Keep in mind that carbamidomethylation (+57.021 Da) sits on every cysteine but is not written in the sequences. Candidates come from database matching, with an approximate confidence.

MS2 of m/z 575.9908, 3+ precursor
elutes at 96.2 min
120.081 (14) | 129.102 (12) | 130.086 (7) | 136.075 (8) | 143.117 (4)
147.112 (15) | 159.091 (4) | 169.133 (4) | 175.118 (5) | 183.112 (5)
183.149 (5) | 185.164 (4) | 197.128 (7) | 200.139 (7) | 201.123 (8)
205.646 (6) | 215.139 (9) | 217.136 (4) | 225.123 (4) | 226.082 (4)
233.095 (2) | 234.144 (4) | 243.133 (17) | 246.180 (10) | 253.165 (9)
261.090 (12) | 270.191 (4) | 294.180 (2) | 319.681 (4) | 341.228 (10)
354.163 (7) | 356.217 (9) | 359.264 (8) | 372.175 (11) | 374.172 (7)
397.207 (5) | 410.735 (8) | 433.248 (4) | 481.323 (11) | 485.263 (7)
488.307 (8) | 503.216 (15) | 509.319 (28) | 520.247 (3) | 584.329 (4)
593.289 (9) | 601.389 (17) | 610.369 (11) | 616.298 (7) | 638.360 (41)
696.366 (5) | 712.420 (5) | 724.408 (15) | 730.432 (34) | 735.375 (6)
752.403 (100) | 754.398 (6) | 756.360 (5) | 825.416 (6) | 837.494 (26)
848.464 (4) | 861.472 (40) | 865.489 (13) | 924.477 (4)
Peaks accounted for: 129.102 (y1-H2O); 130.086 (y1-NH3); 147.112 (y1); 215.139 (internal EL-CO); 225.123 (internal EL-H2O); 233.095 (internal ME-CO); 243.133 (internal EL); 246.180 (y2); 253.165 (b2-NH3); 261.090 (internal ME); 270.191 (b2); 319.681 (b6(2+)); 341.228 (b3); 354.163 (internal ELE-H2O); 356.217 (internal LEL); 359.264 (y3); 372.175 (internal ELE); 374.172 (internal IME); 433.248 (b8(2+)); 481.323 (a5); 488.307 (y4); 503.216 (internal MELE); 509.319 (b5); 601.389 (y5); 610.369 (a6); 638.360 (b6); 712.420 (y6-H2O); 724.408 (a7); 730.432 (y6); 735.375 (b7-NH3); 752.403 (b7); 837.494 (a8); 848.464 (b8-NH3); 861.472 (y7); 865.489 (b8)
Likeliest peptide: LRAPAENIMELELVK 99%
Elemental formula: C76H132N20O23S | Theoretical neutral mass: 1724.9495 Da | Explained intensity: 76% | Cleavages seen: 12 of 14 | Taxon: Mytilus edulis | Measured neutral mass: 1724.951 Da | Stretches of unproven order: L1-R2, P4-A5

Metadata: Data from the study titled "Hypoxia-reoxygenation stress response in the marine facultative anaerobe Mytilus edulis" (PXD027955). The sample was prepared from Mytilus edulis. Recorded for this sample: material: digestive gland mitochondria; extract: phosphoprotein enrichment; treatment: normoxic control. Digestion protease: trypsin. The instrument was Q Exactive.